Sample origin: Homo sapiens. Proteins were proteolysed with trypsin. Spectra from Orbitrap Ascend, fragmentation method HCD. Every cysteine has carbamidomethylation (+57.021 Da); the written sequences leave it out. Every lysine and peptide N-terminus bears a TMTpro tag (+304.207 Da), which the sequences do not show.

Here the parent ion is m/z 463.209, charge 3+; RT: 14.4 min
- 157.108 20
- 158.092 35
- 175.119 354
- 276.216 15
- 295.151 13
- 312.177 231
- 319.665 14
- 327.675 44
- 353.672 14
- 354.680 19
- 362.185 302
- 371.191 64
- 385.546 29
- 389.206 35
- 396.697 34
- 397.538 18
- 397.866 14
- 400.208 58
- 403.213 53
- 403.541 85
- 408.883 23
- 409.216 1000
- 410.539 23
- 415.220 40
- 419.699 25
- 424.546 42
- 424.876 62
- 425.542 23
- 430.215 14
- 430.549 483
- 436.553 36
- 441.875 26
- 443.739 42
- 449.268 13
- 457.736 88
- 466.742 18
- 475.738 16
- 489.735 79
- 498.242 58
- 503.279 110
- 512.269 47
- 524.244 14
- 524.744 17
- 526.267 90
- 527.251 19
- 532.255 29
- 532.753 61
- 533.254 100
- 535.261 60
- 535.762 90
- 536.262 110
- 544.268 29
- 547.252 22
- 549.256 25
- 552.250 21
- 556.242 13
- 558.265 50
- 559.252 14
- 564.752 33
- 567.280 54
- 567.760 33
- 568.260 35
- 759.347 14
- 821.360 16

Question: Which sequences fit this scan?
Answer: M[Oxidation]DS[Phospho]RGEHR
ID confidence: almost certain
Could also be: none in contention

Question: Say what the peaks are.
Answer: 157.108 is y1-H2O, 158.092 is y1-NH3, 175.119 is y1, 295.151 is y2-NH3, 312.177 is y2, 327.675 is y5++, 362.185 is y6-H3PO4++, 419.699 is y7-H3PO4++, 430.549 is parent-H3PO4+++, 441.875 is parent-CH4SO+++, 489.735 is b6-H3PO4++, 498.242 is y4, 503.279 is b2-CH4SO, 558.265 is b7-H3PO4++, 567.280 is b2

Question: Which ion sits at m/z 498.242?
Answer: That peak, m/z 498.242, is y4: the last 4 residues (GEHR), charge 1+.

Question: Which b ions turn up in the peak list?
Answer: b2.

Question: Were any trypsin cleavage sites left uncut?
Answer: 1, located after R4.